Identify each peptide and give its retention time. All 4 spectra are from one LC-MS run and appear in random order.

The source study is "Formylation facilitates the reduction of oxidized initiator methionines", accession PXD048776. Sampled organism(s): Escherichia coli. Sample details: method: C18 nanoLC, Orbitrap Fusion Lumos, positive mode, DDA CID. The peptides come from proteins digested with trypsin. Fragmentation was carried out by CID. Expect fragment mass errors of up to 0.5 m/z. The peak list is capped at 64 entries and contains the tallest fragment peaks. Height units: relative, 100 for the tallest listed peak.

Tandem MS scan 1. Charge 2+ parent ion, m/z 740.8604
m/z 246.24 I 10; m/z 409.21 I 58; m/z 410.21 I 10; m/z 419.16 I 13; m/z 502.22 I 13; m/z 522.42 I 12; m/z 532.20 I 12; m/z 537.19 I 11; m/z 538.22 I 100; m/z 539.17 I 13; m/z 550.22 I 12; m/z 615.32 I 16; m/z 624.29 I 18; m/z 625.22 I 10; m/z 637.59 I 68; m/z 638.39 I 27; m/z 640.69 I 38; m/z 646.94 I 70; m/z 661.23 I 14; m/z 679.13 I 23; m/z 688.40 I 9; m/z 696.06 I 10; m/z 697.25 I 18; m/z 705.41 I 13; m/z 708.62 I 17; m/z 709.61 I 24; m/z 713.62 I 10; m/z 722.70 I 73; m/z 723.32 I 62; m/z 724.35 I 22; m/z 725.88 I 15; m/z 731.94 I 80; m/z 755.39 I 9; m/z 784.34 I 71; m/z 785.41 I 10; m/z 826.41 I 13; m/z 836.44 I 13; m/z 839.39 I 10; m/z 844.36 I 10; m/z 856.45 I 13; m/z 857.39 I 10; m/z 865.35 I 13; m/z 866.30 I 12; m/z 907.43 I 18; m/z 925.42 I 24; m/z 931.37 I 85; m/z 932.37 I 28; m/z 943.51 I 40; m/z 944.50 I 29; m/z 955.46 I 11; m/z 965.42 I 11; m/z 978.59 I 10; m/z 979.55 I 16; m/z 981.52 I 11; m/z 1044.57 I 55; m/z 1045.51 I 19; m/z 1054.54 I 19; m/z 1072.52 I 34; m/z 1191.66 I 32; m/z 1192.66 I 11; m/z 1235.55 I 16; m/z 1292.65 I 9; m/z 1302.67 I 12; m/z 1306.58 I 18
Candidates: {"TSTFLM[+15.9949]FVEYAR": "confident"}
Identified fragments:
m/z 246.24 I 10 ion y_2; m/z 409.21 I 58 ion y_3; m/z 410.21 I 10 ion y_3 13C; m/z 419.16 I 13 ion b_4-H2O; m/z 502.22 I 13 ion ?; m/z 522.42 I 12 ion ?; m/z 532.20 I 12 ion b_5-H2O; m/z 537.19 I 11 ion ?; m/z 538.22 I 100 ion y_4; m/z 539.17 I 13 ion y_4 13C; m/z 550.22 I 12 ion b_5; m/z 615.32 I 16 ion ?; m/z 624.29 I 18 ion ?; m/z 625.22 I 10 ion ?; m/z 637.59 I 68 ion y_5; m/z 638.39 I 27 ion ?; m/z 640.69 I 38 ion ?; m/z 646.94 I 70 ion y_10²⁺; m/z 661.23 I 14 ion ?; m/z 679.13 I 23 ion ?; m/z 688.40 I 9 ion ?; m/z 696.06 I 10 ion ?; m/z 697.25 I 18 ion b_6; m/z 705.41 I 13 ion ?; m/z 708.62 I 17 ion ?; m/z 709.61 I 24 ion ?; m/z 713.62 I 10 ion ?; m/z 722.70 I 73 ion ?; m/z 723.32 I 62 ion ?; m/z 724.35 I 22 ion ?; m/z 725.88 I 15 ion ?; m/z 731.94 I 80 ion prec-H2O²⁺; m/z 755.39 I 9 ion ?; m/z 784.34 I 71 ion y_6; m/z 785.41 I 10 ion y_6 13C; m/z 826.41 I 13 ion b_7-H2O; m/z 836.44 I 13 ion ?; m/z 839.39 I 10 ion ?; m/z 844.36 I 10 ion b_7; m/z 856.45 I 13 ion ?; m/z 857.39 I 10 ion ?; m/z 865.35 I 13 ion ?; m/z 866.30 I 12 ion ?; m/z 907.43 I 18 ion ?; m/z 925.42 I 24 ion b_8-H2O; m/z 931.37 I 85 ion y_7; m/z 932.37 I 28 ion y_7 13C; m/z 943.51 I 40 ion b_8; m/z 944.50 I 29 ion b_8 13C; m/z 955.46 I 11 ion ?; m/z 965.42 I 11 ion ?; m/z 978.59 I 10 ion ?; m/z 979.55 I 16 ion ?; m/z 981.52 I 11 ion ?; m/z 1044.57 I 55 ion y_8; m/z 1045.51 I 19 ion y_8 13C; m/z 1054.54 I 19 ion b_9-H2O; m/z 1072.52 I 34 ion b_9; m/z 1191.66 I 32 ion y_9; m/z 1192.66 I 11 ion y_9 13C; m/z 1235.55 I 16 ion b_10; m/z 1292.65 I 9 ion y_10; m/z 1302.67 I 12 ion ?; m/z 1306.58 I 18 ion b_11
Recorded at 93.3 min

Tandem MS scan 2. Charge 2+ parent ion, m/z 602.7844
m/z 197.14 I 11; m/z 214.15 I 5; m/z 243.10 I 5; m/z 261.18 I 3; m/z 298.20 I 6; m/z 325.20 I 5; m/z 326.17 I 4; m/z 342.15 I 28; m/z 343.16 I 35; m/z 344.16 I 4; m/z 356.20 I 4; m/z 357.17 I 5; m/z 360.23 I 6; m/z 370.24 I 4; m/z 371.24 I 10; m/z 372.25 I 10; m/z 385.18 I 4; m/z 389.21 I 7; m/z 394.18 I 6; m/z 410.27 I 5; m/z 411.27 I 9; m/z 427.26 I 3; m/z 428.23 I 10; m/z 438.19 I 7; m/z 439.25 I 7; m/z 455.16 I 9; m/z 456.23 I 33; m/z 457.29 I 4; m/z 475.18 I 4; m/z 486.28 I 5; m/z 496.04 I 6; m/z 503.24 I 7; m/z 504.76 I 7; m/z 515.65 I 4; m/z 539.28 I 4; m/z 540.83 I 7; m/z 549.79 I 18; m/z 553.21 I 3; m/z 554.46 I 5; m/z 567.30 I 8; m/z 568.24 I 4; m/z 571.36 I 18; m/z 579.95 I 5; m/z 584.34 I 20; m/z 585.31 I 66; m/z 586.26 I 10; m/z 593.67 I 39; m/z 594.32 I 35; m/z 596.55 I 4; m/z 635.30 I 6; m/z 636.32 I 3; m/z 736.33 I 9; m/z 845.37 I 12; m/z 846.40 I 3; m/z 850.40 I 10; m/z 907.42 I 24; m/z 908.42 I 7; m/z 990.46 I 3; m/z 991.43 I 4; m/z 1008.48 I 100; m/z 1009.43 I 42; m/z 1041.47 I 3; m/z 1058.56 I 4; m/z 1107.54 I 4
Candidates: {"PVTGNTC[+57.0215]DNVK": "confident"}
Identified fragments:
m/z 197.14 I 11 ion b_2; m/z 214.15 I 5 ion ?; m/z 243.10 I 5 ion ?; m/z 261.18 I 3 ion ?; m/z 298.20 I 6 ion b_3; m/z 325.20 I 5 ion ?; m/z 326.17 I 4 ion ?; m/z 342.15 I 28 ion y_3-H2O; m/z 343.16 I 35 ion ?; m/z 344.16 I 4 ion ?; m/z 356.20 I 4 ion ?; m/z 357.17 I 5 ion ?; m/z 360.23 I 6 ion y_3; m/z 370.24 I 4 ion ?; m/z 371.24 I 10 ion ?; m/z 372.25 I 10 ion ?; m/z 385.18 I 4 ion ?; m/z 389.21 I 7 ion ?; m/z 394.18 I 6 ion ?; m/z 410.27 I 5 ion ?; m/z 411.27 I 9 ion ?; m/z 427.26 I 3 ion ?; m/z 428.23 I 10 ion ?; m/z 438.19 I 7 ion ?; m/z 439.25 I 7 ion ?; m/z 455.16 I 9 ion ?; m/z 456.23 I 33 ion ?; m/z 457.29 I 4 ion ?; m/z 475.18 I 4 ion y_4; m/z 486.28 I 5 ion ?; m/z 496.04 I 6 ion ?; m/z 503.24 I 7 ion ?; m/z 504.76 I 7 ion y_9²⁺; m/z 515.65 I 4 ion ?; m/z 539.28 I 4 ion ?; m/z 540.83 I 7 ion ?; m/z 549.79 I 18 ion ?; m/z 553.21 I 3 ion b_6-NH3; m/z 554.46 I 5 ion y_10²⁺; m/z 567.30 I 8 ion ?; m/z 568.24 I 4 ion ?; m/z 571.36 I 18 ion ?; m/z 579.95 I 5 ion ?; m/z 584.34 I 20 ion ?; m/z 585.31 I 66 ion ?; m/z 586.26 I 10 ion ?; m/z 593.67 I 39 ion prec-H2O²⁺; m/z 594.32 I 35 ion ?; m/z 596.55 I 4 ion ?; m/z 635.30 I 6 ion y_5; m/z 636.32 I 3 ion y_5 13C; m/z 736.33 I 9 ion y_6; m/z 845.37 I 12 ion b_8; m/z 846.40 I 3 ion b_8 13C; m/z 850.40 I 10 ion y_7; m/z 907.42 I 24 ion y_8; m/z 908.42 I 7 ion y_8 13C; m/z 990.46 I 3 ion y_9-H2O; m/z 991.43 I 4 ion y_9-NH3; m/z 1008.48 I 100 ion y_9; m/z 1009.43 I 42 ion y_9 13C; m/z 1041.47 I 3 ion b_10-NH3; m/z 1058.56 I 4 ion b_10; m/z 1107.54 I 4 ion y_10
Recorded at 19.0 min

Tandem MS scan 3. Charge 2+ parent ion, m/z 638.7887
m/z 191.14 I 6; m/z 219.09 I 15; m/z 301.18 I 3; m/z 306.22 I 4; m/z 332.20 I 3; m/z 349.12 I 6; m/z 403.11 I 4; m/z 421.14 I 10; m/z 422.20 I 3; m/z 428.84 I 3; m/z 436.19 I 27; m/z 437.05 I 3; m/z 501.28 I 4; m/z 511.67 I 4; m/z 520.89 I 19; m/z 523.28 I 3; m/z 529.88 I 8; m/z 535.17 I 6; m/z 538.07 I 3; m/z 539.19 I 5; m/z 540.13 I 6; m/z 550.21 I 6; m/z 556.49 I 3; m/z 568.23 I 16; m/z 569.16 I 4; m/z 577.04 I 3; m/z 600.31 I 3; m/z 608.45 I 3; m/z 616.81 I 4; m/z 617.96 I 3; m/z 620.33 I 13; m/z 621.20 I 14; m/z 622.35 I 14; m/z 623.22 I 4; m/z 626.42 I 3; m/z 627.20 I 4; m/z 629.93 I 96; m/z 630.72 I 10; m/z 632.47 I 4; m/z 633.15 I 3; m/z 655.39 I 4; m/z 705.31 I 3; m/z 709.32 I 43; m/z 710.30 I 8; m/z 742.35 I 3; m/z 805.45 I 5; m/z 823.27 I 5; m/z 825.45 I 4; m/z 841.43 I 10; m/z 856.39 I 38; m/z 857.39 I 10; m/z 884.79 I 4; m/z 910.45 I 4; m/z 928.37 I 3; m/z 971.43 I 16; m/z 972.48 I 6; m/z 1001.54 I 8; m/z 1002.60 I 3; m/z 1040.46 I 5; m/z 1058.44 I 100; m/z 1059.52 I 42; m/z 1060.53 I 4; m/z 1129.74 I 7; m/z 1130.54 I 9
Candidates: {"FASDFSSVSSDK": "confident"}
Identified fragments:
m/z 191.14 I 6 ion a_2; m/z 219.09 I 15 ion b_2; m/z 301.18 I 3 ion ?; m/z 306.22 I 4 ion b_3; m/z 332.20 I 3 ion y_3-NH3; m/z 349.12 I 6 ion y_3; m/z 403.11 I 4 ion b_4-H2O; m/z 421.14 I 10 ion b_4; m/z 422.20 I 3 ion b_4 13C; m/z 428.84 I 3 ion ?; m/z 436.19 I 27 ion y_4; m/z 437.05 I 3 ion y_4 13C; m/z 501.28 I 4 ion ?; m/z 511.67 I 4 ion ?; m/z 520.89 I 19 ion y_10-H2O²⁺; m/z 523.28 I 3 ion ?; m/z 529.88 I 8 ion y_10²⁺; m/z 535.17 I 6 ion y_5; m/z 538.07 I 3 ion ?; m/z 539.19 I 5 ion ?; m/z 540.13 I 6 ion a_5; m/z 550.21 I 6 ion b_5-H2O; m/z 556.49 I 3 ion ?; m/z 568.23 I 16 ion b_5; m/z 569.16 I 4 ion b_5 13C; m/z 577.04 I 3 ion ?; m/z 600.31 I 3 ion ?; m/z 608.45 I 3 ion ?; m/z 616.81 I 4 ion ?; m/z 617.96 I 3 ion ?; m/z 620.33 I 13 ion ?; m/z 621.20 I 14 ion ?; m/z 622.35 I 14 ion ?; m/z 623.22 I 4 ion ?; m/z 626.42 I 3 ion ?; m/z 627.20 I 4 ion ?; m/z 629.93 I 96 ion prec-H2O²⁺; m/z 630.72 I 10 ion ?; m/z 632.47 I 4 ion ?; m/z 633.15 I 3 ion ?; m/z 655.39 I 4 ion b_6; m/z 705.31 I 3 ion ?; m/z 709.32 I 43 ion y_7; m/z 710.30 I 8 ion y_7 13C; m/z 742.35 I 3 ion b_7; m/z 805.45 I 5 ion ?; m/z 823.27 I 5 ion b_8-H2O; m/z 825.45 I 4 ion ?; m/z 841.43 I 10 ion b_8; m/z 856.39 I 38 ion y_8; m/z 857.39 I 10 ion y_8 13C; m/z 884.79 I 4 ion ?; m/z 910.45 I 4 ion b_9-H2O; m/z 928.37 I 3 ion b_9; m/z 971.43 I 16 ion y_9; m/z 972.48 I 6 ion y_9 13C; m/z 1001.54 I 8 ion ?; m/z 1002.60 I 3 ion ?; m/z 1040.46 I 5 ion y_10-H2O; m/z 1058.44 I 100 ion y_10; m/z 1059.52 I 42 ion y_10 13C; m/z 1060.53 I 4 ion ?; m/z 1129.74 I 7 ion ?; m/z 1130.54 I 9 ion b_11
Recorded at 42.7 min

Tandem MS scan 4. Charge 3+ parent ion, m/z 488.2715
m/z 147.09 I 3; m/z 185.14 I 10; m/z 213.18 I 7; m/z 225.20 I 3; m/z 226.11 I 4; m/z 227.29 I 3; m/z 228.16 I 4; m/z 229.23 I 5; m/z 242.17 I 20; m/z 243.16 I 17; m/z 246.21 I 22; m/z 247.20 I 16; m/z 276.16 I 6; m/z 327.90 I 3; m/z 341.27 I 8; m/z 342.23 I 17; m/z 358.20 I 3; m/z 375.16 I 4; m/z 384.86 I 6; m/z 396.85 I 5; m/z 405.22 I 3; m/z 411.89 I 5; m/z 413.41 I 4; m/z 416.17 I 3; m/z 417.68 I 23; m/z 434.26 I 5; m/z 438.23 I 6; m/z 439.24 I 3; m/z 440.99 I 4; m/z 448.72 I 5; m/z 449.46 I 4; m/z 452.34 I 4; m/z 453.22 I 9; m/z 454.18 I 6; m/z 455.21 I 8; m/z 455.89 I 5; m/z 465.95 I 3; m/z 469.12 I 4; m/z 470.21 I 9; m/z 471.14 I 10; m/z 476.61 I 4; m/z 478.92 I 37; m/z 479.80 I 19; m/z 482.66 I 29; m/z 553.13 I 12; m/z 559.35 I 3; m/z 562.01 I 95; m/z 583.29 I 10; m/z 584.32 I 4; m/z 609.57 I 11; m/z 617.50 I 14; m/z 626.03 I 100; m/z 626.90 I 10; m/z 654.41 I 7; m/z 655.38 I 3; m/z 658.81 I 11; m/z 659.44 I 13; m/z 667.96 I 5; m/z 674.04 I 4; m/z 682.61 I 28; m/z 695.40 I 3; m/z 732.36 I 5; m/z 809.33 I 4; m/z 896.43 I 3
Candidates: {"VLKPEAGNAEHAVK": "confident"}
Identified fragments:
m/z 147.09 I 3 ion y_1; m/z 185.14 I 10 ion a_2; m/z 213.18 I 7 ion b_2; m/z 225.20 I 3 ion ?; m/z 226.11 I 4 ion ?; m/z 227.29 I 3 ion ?; m/z 228.16 I 4 ion ?; m/z 229.23 I 5 ion ?; m/z 242.17 I 20 ion ?; m/z 243.16 I 17 ion ?; m/z 246.21 I 22 ion y_2; m/z 247.20 I 16 ion ?; m/z 276.16 I 6 ion ?; m/z 327.90 I 3 ion ?; m/z 341.27 I 8 ion b_3; m/z 342.23 I 17 ion ?; m/z 358.20 I 3 ion ?; m/z 375.16 I 4 ion ?; m/z 384.86 I 6 ion y_7²⁺; m/z 396.85 I 5 ion ?; m/z 405.22 I 3 ion ?; m/z 411.89 I 5 ion ?; m/z 413.41 I 4 ion y_8²⁺; m/z 416.17 I 3 ion ?; m/z 417.68 I 23 ion y_12³⁺; m/z 434.26 I 5 ion ?; m/z 438.23 I 6 ion b_4; m/z 439.24 I 3 ion ?; m/z 440.99 I 4 ion ?; m/z 448.72 I 5 ion y_9²⁺; m/z 449.46 I 4 ion ?; m/z 452.34 I 4 ion ?; m/z 453.22 I 9 ion ?; m/z 454.18 I 6 ion ?; m/z 455.21 I 8 ion ?; m/z 455.89 I 5 ion ?; m/z 465.95 I 3 ion ?; m/z 469.12 I 4 ion ?; m/z 470.21 I 9 ion ?; m/z 471.14 I 10 ion ?; m/z 476.61 I 4 ion ?; m/z 478.92 I 37 ion ?; m/z 479.80 I 19 ion ?; m/z 482.66 I 29 ion prec-H2O³⁺; m/z 553.13 I 12 ion ?; m/z 559.35 I 3 ion ?; m/z 562.01 I 95 ion y_11²⁺; m/z 583.29 I 10 ion y_5; m/z 584.32 I 4 ion y_5 13C; m/z 609.57 I 11 ion b_12²⁺; m/z 617.50 I 14 ion ?; m/z 626.03 I 100 ion y_12²⁺; m/z 626.90 I 10 ion ?; m/z 654.41 I 7 ion y_6; m/z 655.38 I 3 ion y_6 13C; m/z 658.81 I 11 ion b_13²⁺; m/z 659.44 I 13 ion ?; m/z 667.96 I 5 ion ?; m/z 674.04 I 4 ion ?; m/z 682.61 I 28 ion y_13²⁺; m/z 695.40 I 3 ion b_7; m/z 732.36 I 5 ion ?; m/z 809.33 I 4 ion b_8; m/z 896.43 I 3 ion y_9
Recorded at 21.7 min